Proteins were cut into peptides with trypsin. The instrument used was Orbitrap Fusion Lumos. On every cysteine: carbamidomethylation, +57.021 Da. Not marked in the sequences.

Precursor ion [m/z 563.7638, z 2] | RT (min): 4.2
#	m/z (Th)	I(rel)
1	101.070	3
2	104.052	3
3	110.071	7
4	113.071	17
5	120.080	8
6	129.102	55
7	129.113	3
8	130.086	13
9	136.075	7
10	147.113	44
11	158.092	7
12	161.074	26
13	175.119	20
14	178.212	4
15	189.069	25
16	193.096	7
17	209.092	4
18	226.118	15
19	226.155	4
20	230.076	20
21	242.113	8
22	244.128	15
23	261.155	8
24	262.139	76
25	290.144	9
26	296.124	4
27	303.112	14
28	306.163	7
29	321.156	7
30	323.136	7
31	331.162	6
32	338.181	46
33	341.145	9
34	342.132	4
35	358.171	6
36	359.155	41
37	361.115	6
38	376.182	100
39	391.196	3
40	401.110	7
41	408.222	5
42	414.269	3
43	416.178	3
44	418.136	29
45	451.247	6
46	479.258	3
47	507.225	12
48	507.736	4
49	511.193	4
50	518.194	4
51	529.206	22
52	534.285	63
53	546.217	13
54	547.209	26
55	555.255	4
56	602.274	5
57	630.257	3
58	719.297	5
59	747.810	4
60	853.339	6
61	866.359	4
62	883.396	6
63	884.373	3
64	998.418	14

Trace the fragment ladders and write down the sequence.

Neutral precursor mass: 1125.513 Da, from m/z 563.7638 at charge 2+.

We read the y series from the C-terminus, starting from water plus a proton (19.018):
y1 147.113: +128.095 = K
y2 261.155: +114.042 = N
y3 408.222: +147.067 = F
y4 479.258: +71.036 = A
y 883.396: +404.138 = an unresolved gap
y 998.418: +115.022 = D
How far from the last y ion to MH+? 128.10 = K

b series, N-terminal residue first, counted from a proton (1.007):
b2 244.128: +243.121 = a gap that could be D + K, or G + W, or R + S
b4 416.178: +172.050 = a gap that could be D + G
b5 547.209: +131.031 = M
b7 719.297: +172.088 = a gap that could be A + T
b8 866.359: +147.062 = F
Delta (MH+ - H2O - last b): 242.15 = a gap that could be K + N

Across the two ladders, b 547.209 to the complement of y 479.258: 101.06 = T

From these steps alone: KD[172.050 Da]MTAFNK.

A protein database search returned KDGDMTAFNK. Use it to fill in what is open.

GD accounts for the 172.050 gap (calc. 172.048).
The whole peptide comes to 1125.512 Da, against 1125.513 measured.

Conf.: 98%
Fragment assignments: y1-H2O at 129.102 | y1 at 147.113 | b5 at 547.209 | b5-H2O at 529.206 | b2-H2O at 226.118 | b2 at 244.128 | y9 at 998.418 | y1-NH3 at 130.086 | y2 at 261.155 | imm(F) at 120.080 | y8 at 883.396 | b7 at 719.297 | y3 at 408.222 | prec-NH3++ at 555.255 | b8 at 866.359 | b6-H2O at 630.257 | y4 at 479.258 | y3-NH3 at 391.196 | imm(M) at 104.052 | b4 at 416.178